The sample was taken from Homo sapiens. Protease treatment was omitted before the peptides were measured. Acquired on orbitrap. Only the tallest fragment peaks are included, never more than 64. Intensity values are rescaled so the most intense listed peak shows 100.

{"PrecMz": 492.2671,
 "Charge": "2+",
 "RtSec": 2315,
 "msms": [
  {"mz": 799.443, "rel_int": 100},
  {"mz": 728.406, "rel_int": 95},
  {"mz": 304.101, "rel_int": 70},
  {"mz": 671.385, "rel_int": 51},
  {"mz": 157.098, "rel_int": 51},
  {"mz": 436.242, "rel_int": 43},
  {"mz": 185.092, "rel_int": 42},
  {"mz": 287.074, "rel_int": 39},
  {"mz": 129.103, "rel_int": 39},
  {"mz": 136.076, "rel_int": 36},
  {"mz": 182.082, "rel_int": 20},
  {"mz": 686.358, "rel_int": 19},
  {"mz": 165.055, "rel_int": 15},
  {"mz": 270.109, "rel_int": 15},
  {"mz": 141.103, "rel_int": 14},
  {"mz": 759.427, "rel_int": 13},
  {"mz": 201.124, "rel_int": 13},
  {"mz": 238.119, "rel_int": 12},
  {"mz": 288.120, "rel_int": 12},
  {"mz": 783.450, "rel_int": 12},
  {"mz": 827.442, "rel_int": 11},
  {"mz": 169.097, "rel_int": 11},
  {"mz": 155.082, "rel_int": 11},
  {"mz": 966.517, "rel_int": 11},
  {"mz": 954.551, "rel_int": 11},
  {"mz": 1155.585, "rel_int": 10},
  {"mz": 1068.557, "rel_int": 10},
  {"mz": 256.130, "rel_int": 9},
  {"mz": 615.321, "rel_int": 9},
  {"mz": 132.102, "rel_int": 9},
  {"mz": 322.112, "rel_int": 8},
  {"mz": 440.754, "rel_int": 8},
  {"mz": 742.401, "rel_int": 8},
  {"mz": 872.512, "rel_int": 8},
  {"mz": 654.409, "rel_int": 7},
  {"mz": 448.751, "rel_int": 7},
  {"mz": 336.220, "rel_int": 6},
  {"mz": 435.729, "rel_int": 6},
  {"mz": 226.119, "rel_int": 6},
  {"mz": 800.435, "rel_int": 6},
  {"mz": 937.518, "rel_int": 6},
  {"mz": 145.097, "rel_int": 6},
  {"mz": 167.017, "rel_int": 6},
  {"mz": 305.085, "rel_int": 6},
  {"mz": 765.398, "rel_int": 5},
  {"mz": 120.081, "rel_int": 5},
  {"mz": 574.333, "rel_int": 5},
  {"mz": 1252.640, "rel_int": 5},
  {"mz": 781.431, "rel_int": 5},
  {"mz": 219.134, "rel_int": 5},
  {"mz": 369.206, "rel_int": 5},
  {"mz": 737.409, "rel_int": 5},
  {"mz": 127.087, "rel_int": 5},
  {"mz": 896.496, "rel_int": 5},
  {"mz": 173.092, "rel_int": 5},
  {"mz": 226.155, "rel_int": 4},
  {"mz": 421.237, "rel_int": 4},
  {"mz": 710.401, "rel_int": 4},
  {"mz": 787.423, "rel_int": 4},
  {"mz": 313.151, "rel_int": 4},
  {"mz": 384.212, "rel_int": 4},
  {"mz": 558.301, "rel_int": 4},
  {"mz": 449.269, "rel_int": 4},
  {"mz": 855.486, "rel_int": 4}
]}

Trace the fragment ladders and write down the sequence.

Taking the precursor at m/z 492.2671 with its charge of 2+, we get a neutral mass of 982.520 Da.

y series, read from the C-terminus, beginning at water plus a proton (19.018):
y1 132.102: +113.084 = L/I
y2 219.134: +87.032 = S
y 574.333: +355.199 = a gap, left open
y 671.385: +97.052 = P
y 728.406: +57.021 = G
y 799.443: +71.037 = A
y 896.496: +97.053 = P
Mass difference, last y ion to MH+: 87.03 = S

b series, read from the N-terminus, starting from a proton (1.007):
b2 185.092: +184.085 = a mass that would fit P + S
b3 256.130: +71.038 = A
b4 313.151: +57.021 = G
b 765.398: +452.247 = a gap, left open
End of the b ladder to MH+ - H2O: 200.12 = a mass that would fit L/I + S, or T + V

The steps fix SPAGP(355.199 Da)SL, where a mass stands for residues that they leave open. L stands for leucine or isoleucine, which have the same mass.

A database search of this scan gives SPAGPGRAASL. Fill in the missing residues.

Gap 355.199 -> GRAA (355.197)
Total: 982.520 Da calculated, 982.520 Da from the precursor.

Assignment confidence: confident
Interpreted peaks: [(132.102, "y1"), (219.134, "y2"), (574.333, "y6"), (671.385, "y7"), (728.406, "y8"), (799.443, "y9"), (896.496, "y10"), (448.751, "y10^2"), (185.092, "b2"), (256.130, "b3"), (313.151, "b4"), (765.398, "b9"), (201.124, "y2-H2O"), (710.401, "y8-H2O"), (781.431, "y9-H2O"), (238.119, "b3-H2O"), (157.098, "a2"), (737.409, "a9"), (127.087, "int. GP-CO"), (141.103, "int. PA-CO"), (155.082, "int. GP"), (169.097, "int. PA"), (226.119, "int. PAG")]